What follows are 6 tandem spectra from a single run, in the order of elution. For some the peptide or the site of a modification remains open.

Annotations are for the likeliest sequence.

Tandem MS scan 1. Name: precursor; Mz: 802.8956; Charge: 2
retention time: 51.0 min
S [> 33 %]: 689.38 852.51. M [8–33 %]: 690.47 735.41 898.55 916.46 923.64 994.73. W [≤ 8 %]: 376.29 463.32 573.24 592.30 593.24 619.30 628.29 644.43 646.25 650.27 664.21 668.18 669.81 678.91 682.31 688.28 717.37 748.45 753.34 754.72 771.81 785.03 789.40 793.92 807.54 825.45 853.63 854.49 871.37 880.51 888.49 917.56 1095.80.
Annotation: 376.29 [y_1 +K(tmt)], 463.32 [y_2 +S], 689.38 [y_4 +PE], 852.51 [y_5 +Y], 923.64 [y_6 +A], 994.73 [y_7 +A], 678.91 [y_10²⁺ +TC(cam)T], 682.31 [b_6], 753.34 [b_7 +A], 916.46 [b_8 +Y], 664.21 [b_6-H2O], 735.41 [b_7-H2O], 898.55 [b_8-H2O], 888.49 [a_8], 793.92 [parent-H2O²⁺], 690.47 [y_4 iso1], 853.63 [y_5 iso1], 917.56 [b_8 iso1]
Call: TFTC(cam)TAAYPESK(tmt)
Confidence in the match: very strong
Also possible: none close
Calculated mass: 1603.7755 Da
Protein's organism: Homo sapiens

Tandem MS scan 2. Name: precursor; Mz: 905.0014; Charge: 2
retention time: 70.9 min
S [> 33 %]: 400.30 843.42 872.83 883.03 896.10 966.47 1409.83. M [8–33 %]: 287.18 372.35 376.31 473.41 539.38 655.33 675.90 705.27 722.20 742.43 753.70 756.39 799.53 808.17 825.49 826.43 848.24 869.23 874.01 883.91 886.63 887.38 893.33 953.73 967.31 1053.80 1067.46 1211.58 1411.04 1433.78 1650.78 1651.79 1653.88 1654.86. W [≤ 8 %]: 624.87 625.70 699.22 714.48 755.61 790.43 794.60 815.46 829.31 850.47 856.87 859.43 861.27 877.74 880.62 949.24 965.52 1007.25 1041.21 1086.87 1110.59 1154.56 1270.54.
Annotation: 376.31 [y_1 +K(tmt)], 539.38 [y_2 +Y], 699.22 [y_3 +C(cam)], 756.39 [y_4 +G], 966.47 [y_6 +PL], 1067.46 [y_7 +T], 1154.56 [y_8 +S], 1211.58 [y_9 +G], 1409.83 [y_11 +PT], 705.27 [y_11²⁺], 287.18 [b_1 +(tmt)-G], 400.30 [b_2 +L], 655.33 [b_5 +PTG], 742.43 [b_6 +S], 843.42 [b_7 +T], 1110.59 [b_10 +PLG], 1270.54 [b_11 +C(cam)], 1433.78 [b_12 +Y], 825.49 [b_7-H2O], 372.35 [a_2], 714.48 [a_6], 815.46 [a_7], 896.10 [parent-H2O²⁺], 967.31 [y_6 iso1]
Call: (tmt)-GLPTGSTPLGC(cam)YK(tmt)
Confidence in the match: very strong
Also possible: none close
Calculated mass: 1807.9908 Da

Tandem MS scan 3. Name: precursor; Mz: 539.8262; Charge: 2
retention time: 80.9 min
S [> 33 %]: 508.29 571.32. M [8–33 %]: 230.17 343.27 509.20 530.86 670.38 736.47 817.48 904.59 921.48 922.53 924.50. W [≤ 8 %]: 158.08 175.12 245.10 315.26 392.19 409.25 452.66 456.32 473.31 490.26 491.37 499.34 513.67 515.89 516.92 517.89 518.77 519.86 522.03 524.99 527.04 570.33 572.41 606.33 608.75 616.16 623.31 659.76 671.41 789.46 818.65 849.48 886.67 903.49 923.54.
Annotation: 175.12 [y_1 +R], 409.25 [y_3 +FS], 508.29 [y_4 +V], 623.31 [y_5 +D], 736.47 [y_6 +I], 343.27 [b_1 +(tmt)-I], 456.32 [b_2 +I], 571.32 [b_3 +D], 670.38 [b_4 +V], 817.48 [b_5 +F], 904.59 [b_6 +S], 245.10 [y_2-NH3], 392.19 [y_3-NH3], 490.26 [y_4-H2O], 315.26 [a_1], 530.86 [parent-H2O²⁺], 509.20 [y_4 iso1], 572.41 [b_3 iso1], 671.41 [b_4 iso1], 818.65 [b_5 iso1]
Call: (tmt)-IIDVFSR
Confidence in the match: very strong
Also possible: none close
Calculated mass: 1077.6385 Da
Protein's organism: Homo sapiens

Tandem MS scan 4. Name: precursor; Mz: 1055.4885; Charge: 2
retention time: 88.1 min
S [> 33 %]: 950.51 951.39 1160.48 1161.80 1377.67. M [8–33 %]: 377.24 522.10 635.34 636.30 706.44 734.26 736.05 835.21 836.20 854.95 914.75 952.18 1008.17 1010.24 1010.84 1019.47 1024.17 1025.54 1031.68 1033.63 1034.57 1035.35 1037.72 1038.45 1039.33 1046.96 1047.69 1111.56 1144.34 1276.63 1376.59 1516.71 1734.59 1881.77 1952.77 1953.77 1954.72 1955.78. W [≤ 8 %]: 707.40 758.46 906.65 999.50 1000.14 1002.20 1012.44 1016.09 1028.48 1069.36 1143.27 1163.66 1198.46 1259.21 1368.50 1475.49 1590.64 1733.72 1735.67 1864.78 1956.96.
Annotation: 1160.48 [y_9], 1376.59 [y_11 +TD], 1733.72 [y_15], 377.24 [b_1 +(tmt)-F], 635.34 [b_4 +GSN], 734.26 [b_5 +V], 950.51 [b_7 +TD], 1368.50 [b_11], 706.44 [a_5], 636.30 [b_4 iso1], 951.39 [b_7 iso1]
Call: (tmt)-FGSNVTDC(cam)SGNFC(cam)LFR
Confidence in the match: strong
Also possible: none close
Calculated mass: 2108.9611 Da
Protein's organism: Homo sapiens

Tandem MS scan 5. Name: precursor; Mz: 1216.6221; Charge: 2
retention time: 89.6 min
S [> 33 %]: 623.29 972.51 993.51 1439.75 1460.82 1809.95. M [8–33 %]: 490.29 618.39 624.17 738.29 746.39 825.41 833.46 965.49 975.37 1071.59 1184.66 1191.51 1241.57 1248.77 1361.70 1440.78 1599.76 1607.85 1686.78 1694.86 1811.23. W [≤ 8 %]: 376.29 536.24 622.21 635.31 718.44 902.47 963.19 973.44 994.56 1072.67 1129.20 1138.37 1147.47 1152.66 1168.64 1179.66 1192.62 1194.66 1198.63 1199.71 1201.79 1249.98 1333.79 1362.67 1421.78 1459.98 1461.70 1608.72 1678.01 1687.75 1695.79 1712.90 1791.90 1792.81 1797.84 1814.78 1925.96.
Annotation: 376.29 [y_1 +K(tmt)], 536.24 [y_2 +C(cam)], 623.29 [y_3 +S], 738.29 [y_4 +N(deam)], 825.41 [y_5 +S], 972.51 [y_6 +F], 1071.59 [y_7 +V], 1184.66 [y_8 +L], 1241.57 [y_9 +G], 1439.75 [y_11 +PT], 1599.76 [y_12 +C(cam)], 1686.78 [y_13 +S], 1814.78 [y_14 +Q], 490.29 [b_2 +(tmt)-LF], 618.39 [b_3 +Q], 746.39 [b_4 +Q], 833.46 [b_5 +S], 993.51 [b_6 +C(cam)], 1191.51 [b_8 +PT], 1248.77 [b_9 +G], 1361.70 [b_10 +L], 1460.82 [b_11 +V], 1607.85 [b_12 +F], 1694.86 [b_13 +S], 1809.95 [b_14 +N(deam)], 1421.78 [y_11-H2O], 1797.84 [y_14-NH3], 1925.96 [y_15-NH3], 975.37 [b_6-H2O], 1791.90 [b_14-H2O], 718.44 [a_4], 965.49 [a_6], 1333.79 [a_10], 624.17 [y_3 iso1], 973.44 [y_6 iso1], 994.56 [b_6 iso1], 1192.62 [b_8 iso1], 1362.67 [b_10 iso1], 1440.78 [y_11 iso1], 1461.70 [b_11 iso1], 1608.72 [b_12 iso1], 1687.75 [y_13 iso1], 1695.79 [b_13 iso1]
Call: (tmt)-LFQQSC(cam)PTGLVFSN(deam)SC(cam)K(tmt)
Confidence in the match: very strong
Also possible: none close
Calculated mass: 2431.2281 Da
Protein's organism: Homo sapiens

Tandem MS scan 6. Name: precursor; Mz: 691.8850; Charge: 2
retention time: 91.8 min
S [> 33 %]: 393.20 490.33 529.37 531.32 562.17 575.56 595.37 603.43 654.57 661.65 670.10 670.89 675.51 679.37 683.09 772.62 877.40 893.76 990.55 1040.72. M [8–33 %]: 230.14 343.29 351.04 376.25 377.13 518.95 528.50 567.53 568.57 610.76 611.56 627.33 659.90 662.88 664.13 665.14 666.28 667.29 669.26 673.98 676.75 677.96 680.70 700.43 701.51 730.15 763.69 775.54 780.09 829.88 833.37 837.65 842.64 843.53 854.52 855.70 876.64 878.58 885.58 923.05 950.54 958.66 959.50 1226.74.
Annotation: 393.20 [y_3 +AFR], 854.52 [y_7], 1040.72 [y_9 +AN(deam)], 343.29 [b_1 +(tmt)-I], 529.37 [b_3 +AN(deam)], 775.54 [b_5 +VF], 876.64 [b_6 +T], 990.55 [b_7 +N], 683.09 [parent-H2O²⁺], 855.70 [y_7 iso1]
Call: (tmt)-IAN(deam)VFTNAFR
Confidence in the match: moderate
Also possible: (tmt)-IANVFTN(deam)AFR (very weak)
The peaks do not settle the modification site.
Protein's organism: Homo sapiens

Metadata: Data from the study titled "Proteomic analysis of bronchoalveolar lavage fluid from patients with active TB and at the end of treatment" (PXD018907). organism=Homo sapiens. Recorded for this sample: material: bronchoalveolar lavage fluid supernatant; mixed groups: active TB pretreatment and end of treatment in one TMT set; extract: albumin and IgG depleted, C18 StageTip fractionated peptides; fraction: fraction 7. Digest: trypsin. Instrument = Orbitrap Fusion Lumos; fragmentation = CID. MS2 resolution: low (0.5 m/z tolerance).